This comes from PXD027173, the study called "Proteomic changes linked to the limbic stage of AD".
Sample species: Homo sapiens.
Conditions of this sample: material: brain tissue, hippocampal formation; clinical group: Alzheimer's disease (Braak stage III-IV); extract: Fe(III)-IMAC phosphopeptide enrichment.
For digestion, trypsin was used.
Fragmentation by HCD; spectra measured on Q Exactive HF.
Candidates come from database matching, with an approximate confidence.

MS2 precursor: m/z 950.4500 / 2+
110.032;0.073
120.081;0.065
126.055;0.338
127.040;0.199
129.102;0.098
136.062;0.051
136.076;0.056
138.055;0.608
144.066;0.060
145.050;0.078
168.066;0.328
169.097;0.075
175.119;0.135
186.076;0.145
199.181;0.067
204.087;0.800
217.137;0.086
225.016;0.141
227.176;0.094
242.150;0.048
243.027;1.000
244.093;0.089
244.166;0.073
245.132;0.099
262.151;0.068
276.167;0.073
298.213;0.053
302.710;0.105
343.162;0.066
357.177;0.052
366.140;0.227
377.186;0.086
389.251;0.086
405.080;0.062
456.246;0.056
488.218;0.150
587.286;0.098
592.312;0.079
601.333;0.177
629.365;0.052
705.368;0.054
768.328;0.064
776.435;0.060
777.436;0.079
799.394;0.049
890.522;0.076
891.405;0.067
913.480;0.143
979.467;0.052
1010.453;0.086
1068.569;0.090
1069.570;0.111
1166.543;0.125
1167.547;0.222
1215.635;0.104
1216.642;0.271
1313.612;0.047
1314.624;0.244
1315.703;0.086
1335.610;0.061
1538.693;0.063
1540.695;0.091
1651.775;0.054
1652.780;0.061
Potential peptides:
#1 MIDQVFGVLES[+79.9663]PELSR, very high
Modifications: phosphorylation on S11; Elemental formula: C80H131N20O29PS; Error: +0.3 ppm; Intensity explained: 18%; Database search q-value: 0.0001
Assignments: [(175.12, "y1"), (262.15, "y2"), (601.33, "y5"), (768.33, "y6"), (1010.45, "y8"), (1166.54, "y10"), (1313.61, "y11"), (245.13, "b2"), (488.22, "b4"), (587.29, "b5"), (799.39, "y7-H3PO4"), (1068.57, "y10-H3PO4"), (1215.64, "y11-H3PO4"), (217.14, "a2"), (120.08, "imm. F"), (1069.57, "y10-H3PO4 M+1")]